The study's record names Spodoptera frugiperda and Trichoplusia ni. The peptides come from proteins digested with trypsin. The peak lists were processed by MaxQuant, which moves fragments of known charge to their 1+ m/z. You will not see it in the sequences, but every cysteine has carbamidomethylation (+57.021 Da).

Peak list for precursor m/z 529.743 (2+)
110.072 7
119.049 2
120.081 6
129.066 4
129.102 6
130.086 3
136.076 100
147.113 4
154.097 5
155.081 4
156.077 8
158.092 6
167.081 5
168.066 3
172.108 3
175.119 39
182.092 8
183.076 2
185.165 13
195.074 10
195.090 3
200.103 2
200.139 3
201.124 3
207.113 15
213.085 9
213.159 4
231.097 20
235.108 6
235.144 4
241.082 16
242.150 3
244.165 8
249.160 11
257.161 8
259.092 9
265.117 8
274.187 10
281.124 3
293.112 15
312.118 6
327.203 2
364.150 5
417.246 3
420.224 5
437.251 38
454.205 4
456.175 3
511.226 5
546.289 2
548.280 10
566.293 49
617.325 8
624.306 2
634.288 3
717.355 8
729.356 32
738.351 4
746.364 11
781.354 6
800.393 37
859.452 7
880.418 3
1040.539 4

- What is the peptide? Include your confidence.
  EEAYEYVR (confident)

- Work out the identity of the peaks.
  m/z 136.076: immonium Y
m/z 158.092: y1-NH3
m/z 175.119: y1
m/z 207.113: internal AY-CO
m/z 231.097: a2
m/z 235.108: internal AY
m/z 241.082: b2-H2O
m/z 257.161: y2-NH3
m/z 259.092: b2
m/z 265.117: internal YE-CO
m/z 274.187: y2
m/z 293.112: internal YE
m/z 312.118: b3-H2O
m/z 364.150: internal EAY
m/z 420.224: y3-NH3
m/z 437.251: y3
m/z 456.175: internal YEY
m/z 548.280: y4-H2O
m/z 566.293: y4
m/z 729.356: y5
m/z 800.393: y6

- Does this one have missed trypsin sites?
  There are none.

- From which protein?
  N-alpha-acetyltransferase 15, NatA auxiliary subunit (LOC118271157, A0A9R0DSH6, Spodoptera frugiperda), residues 64 to 71 (other genes whose proteins hold it: 1).

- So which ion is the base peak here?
  The ion at m/z 136.076 is immonium Y, corresponding to the immonium ion of tyrosine.

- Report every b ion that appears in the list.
  b2.